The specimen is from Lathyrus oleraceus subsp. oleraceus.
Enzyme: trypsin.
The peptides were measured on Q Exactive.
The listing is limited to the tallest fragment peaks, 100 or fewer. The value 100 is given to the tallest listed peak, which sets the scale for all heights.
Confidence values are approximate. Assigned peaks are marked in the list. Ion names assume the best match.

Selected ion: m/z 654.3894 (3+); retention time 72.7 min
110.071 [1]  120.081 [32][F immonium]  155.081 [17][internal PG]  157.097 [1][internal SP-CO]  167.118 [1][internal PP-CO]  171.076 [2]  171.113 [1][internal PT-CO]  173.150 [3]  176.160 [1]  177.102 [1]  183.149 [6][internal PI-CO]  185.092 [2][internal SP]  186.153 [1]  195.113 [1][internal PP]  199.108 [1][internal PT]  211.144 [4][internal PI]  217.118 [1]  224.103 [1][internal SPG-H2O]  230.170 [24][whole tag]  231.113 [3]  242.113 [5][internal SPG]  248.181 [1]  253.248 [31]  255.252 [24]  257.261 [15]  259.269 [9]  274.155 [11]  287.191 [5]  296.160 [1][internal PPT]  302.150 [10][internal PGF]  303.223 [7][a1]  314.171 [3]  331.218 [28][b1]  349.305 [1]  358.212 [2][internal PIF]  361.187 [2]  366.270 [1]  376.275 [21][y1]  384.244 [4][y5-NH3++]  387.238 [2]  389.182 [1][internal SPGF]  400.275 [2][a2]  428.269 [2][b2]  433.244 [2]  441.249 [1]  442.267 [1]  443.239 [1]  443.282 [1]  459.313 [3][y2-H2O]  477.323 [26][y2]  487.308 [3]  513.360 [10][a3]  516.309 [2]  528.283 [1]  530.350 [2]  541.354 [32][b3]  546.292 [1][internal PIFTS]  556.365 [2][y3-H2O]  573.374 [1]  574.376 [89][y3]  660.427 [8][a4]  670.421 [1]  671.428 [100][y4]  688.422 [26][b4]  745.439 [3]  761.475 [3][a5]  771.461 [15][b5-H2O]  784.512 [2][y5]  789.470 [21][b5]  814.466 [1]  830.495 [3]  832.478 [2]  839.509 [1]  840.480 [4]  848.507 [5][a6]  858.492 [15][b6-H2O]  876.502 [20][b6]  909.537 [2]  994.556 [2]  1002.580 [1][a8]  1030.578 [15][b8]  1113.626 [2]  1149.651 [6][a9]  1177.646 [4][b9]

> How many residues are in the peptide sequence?
Peptide length = 14 residues.

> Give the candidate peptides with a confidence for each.
[+229.1629]-TPIFTSPGFLPPTK[+229.1629]
How sure: high, 99%

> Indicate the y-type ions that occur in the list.
y1, y2, y3, y4 and y5.

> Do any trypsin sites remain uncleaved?
Missed sites: 0.